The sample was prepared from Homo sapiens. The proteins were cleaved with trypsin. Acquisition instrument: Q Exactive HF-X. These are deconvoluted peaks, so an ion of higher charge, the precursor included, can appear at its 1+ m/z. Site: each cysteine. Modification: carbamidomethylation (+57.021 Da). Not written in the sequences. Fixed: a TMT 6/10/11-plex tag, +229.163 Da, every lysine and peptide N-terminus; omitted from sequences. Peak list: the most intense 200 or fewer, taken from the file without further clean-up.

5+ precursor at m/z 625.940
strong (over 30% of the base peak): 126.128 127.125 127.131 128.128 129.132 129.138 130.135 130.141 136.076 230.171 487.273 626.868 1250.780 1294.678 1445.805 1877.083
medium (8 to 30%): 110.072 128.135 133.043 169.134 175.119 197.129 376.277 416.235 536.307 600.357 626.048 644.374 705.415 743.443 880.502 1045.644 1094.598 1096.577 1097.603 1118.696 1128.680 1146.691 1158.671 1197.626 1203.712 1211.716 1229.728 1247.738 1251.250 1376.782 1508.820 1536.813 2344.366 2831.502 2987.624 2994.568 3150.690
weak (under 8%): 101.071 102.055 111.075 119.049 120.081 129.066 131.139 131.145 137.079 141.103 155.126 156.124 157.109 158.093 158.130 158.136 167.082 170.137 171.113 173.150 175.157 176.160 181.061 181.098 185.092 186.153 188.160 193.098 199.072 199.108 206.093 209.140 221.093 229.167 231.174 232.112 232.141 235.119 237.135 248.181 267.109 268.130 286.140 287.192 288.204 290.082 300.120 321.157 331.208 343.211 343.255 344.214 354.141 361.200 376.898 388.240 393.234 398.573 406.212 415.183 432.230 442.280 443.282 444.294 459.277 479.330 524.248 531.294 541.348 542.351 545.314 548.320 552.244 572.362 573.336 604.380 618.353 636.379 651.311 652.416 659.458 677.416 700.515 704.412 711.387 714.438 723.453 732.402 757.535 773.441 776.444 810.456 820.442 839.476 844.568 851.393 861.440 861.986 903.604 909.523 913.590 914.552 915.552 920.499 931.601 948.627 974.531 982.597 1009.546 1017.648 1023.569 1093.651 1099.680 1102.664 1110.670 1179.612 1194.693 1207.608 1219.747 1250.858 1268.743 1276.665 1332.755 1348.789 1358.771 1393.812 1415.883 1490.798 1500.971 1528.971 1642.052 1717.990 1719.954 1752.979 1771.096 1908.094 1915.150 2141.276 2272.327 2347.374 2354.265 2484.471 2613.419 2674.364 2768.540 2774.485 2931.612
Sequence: LKGSSNTTECVPVPTSEHVAEIVGR
Confidence: confident
Modifications: only the fixed ones; Calculated monoisotopic mass: 3124.6592 Da; Share of listed intensity explained: 49%; Cleavages seen: 23 of 24; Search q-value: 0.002; Taxon: Homo sapiens; Residues the ladder does not order: P12-V13
Peak labels: immonium E 102.055 | immonium H 110.072 | immonium H isotope 111.075 | reporter 126.128 | reporter 127.125 | reporter 127.131 | reporter 128.128 | reporter 128.135 | reporter 129.132 | reporter 129.138 | reporter 130.135 | reporter 130.141 | reporter 131.139 | reporter 131.145 | immonium C(cam) 133.043 | y1-H2O 157.109 | y1-NH3 158.093 | y1 175.119 | tag ion 230.171 | tag ion isotope 231.174 | y2 232.141 | PTS-H2O internal 268.130 | PTS internal 286.140 | y3 331.208 | b1 343.255 | SEH internal 354.141 | PTSE internal 415.183 | y12 3+ 432.230 | y4 444.294 | PTSEH internal 552.244 | y5 573.336 | y6 644.374 | PTSEHV internal 651.311 | b2 700.515 | y7 743.443 | b3 757.535 | b4 844.568 | y8 880.502 | a5 903.604 | b5-H2O 913.590 | b5 931.601 | y9 1009.546 | a6 1017.648 | b6 1045.644 | y10 1096.577 | a7 1118.696 | b7-H2O 1128.680 | b7 1146.691 | y11-H2O 1179.612 | y11 1197.626 | a8 1219.747 | b8-H2O 1229.728 | b8 1247.738 | y12-H2O 1276.665 | y12 1294.678 | a9 1348.789 | b9-H2O 1358.771 | b9 1376.782 | y14 1490.798 | a10 1508.820 | b10 1536.813